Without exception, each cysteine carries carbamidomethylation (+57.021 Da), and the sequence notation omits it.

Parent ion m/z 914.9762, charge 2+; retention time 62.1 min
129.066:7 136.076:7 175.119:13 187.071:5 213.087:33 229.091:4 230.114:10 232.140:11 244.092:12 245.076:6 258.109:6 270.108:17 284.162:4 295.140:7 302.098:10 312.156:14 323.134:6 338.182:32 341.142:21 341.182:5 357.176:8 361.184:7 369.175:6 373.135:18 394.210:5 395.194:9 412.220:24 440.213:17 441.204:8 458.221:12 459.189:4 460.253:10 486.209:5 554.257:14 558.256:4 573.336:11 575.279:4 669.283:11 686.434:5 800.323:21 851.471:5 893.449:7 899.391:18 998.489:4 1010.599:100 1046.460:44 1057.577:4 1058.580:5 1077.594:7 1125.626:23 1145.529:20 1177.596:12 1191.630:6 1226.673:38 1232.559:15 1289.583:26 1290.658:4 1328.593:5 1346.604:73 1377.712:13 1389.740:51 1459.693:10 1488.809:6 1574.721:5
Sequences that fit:
* AGPDVYTDPNLIIVEGR (high)
Modified residues: none
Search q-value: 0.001
Observed mass: 1827.938 Da
Assignments: 175.119 -> y1, 232.140 -> y2, 361.184 -> y3, 460.253 -> y4, 573.336 -> y5, 1010.599 -> y9, 1125.626 -> y10, 1226.673 -> y11, 1389.740 -> y12, 1488.809 -> y13, 129.066 -> b2, 341.142 -> b4, 440.213 -> b5, 323.134 -> b4-18, 412.220 -> a5, 270.108 -> internal GPD, 312.156 -> internal PDV, 369.175 -> internal GPDV, 136.076 -> Y immonium

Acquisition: The sample: organism: Metallosphaera javensis; material: whole cells; treatment: none (host monoculture). Digestion of the proteins employed trypsin. The peptide ions were fragmented by HCD; the mass spectrometer was Orbitrap Exploris 480.